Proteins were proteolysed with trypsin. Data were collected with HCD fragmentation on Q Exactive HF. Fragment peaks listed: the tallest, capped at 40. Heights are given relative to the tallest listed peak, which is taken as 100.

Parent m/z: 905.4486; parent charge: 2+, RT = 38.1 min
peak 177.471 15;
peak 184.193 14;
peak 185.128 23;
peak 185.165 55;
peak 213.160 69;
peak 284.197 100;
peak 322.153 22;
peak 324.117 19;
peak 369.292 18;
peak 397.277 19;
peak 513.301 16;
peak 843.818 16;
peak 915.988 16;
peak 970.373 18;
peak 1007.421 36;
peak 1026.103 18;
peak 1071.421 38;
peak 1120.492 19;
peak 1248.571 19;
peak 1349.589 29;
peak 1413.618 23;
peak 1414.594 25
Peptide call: VIAITQLTSTSEEDM(ox)R
Probability correct: 0.90
PTMs: oxidation on M15 | Elemental formula: C74H128N20O30S | Calculated monoisotopic mass: 1808.8826 Da | Matched intensity: 67% | Observed mass: 1808.883 Da | Residues whose order the peaks leave open: V1-I2, T5-L7, S9-D14, M15-R16
Fragment assignments: [(284.197, "b3"), (213.160, "b2"), (185.165, "a2"), (1071.421, "y9"), (1007.421, "y9-CH4SO"), (1413.618, "y12"), (185.128, "internal IA"), (322.153, "y2"), (397.277, "b4"), (1248.571, "y11-CH4SO"), (970.373, "y8")]